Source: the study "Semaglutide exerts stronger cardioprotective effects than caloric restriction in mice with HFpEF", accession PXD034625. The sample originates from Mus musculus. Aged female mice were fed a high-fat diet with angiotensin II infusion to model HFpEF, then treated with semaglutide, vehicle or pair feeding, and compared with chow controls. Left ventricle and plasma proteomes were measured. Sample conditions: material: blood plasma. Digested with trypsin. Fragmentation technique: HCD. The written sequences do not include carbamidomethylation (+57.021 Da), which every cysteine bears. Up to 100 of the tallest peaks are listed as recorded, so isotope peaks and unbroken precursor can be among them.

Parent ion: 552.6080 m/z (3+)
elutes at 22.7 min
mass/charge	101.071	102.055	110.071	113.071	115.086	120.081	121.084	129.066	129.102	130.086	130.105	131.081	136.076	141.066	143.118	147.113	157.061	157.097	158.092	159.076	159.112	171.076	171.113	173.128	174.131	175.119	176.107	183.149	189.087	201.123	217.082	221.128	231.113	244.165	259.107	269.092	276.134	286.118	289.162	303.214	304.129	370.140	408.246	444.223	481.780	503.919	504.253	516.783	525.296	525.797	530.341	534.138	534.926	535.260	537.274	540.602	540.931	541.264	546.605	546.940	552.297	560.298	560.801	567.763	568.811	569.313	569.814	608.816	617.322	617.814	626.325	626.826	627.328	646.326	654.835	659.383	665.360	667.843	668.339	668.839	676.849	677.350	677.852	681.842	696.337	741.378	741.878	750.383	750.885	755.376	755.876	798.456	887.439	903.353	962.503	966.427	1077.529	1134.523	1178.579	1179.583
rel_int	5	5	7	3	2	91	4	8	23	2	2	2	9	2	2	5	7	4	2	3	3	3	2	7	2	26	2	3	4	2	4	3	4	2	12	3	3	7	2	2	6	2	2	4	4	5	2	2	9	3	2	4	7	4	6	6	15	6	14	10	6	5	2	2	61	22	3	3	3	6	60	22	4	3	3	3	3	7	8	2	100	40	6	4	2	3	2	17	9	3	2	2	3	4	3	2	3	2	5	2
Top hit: [Formyl]-QFTDSSFREQVKR (confidence 85%)
PTMs: formylation on the N-terminus
Molecular formula: C71H110N22O24
Calculated mass: 1654.8063 Da
Precursor error: -2.5 ppm
Share of listed intensity explained: 72%
Bond coverage: 11 of 12
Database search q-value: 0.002
Species: Mus musculus
Stretches of unproven order: Q10-V11
Assignments: 175.12 -> y1; 303.21 -> y2; 530.34 -> y4; 659.38 -> y5; 408.25 -> y6^2; 481.78 -> y7^2; 525.30 -> y8^2; 568.81 -> y9^2; 626.33 -> y10^2; 676.85 -> y11^2; 750.38 -> y12^2; 157.06 -> b1; 304.13 -> b2; 158.09 -> y1-17; 798.46 -> y6-17; 516.78 -> y8-17^2; 560.30 -> y9-17^2; 617.32 -> y10-18^2; 617.81 -> y10-17^2; 667.84 -> y11-18^2; 668.34 -> y11-17^2; 741.38 -> y12-18^2; 286.12 -> b2-18; 129.07 -> a1; 276.13 -> a2; 546.61 -> precursor-18^3; 189.09 -> internal-TD-28; 217.08 -> internal-TD; 101.07 -> imm. Q; 102.06 -> imm. E; 120.08 -> imm. F; 121.08 -> imm. F isotope; 525.80 -> y8^2 isotope; 546.94 -> precursor-18^3 isotope; 560.80 -> y9-17^2 isotope; 569.31 -> y9^2 isotope; 569.81 -> y9^2 2nd isotope; 626.83 -> y10^2 isotope; 627.33 -> y10^2 2nd isotope; 668.84 -> y11-17^2 isotope; 677.35 -> y11^2 isotope; 677.85 -> y11^2 2nd isotope; 741.88 -> y12-18^2 isotope; 750.89 -> y12^2 isotope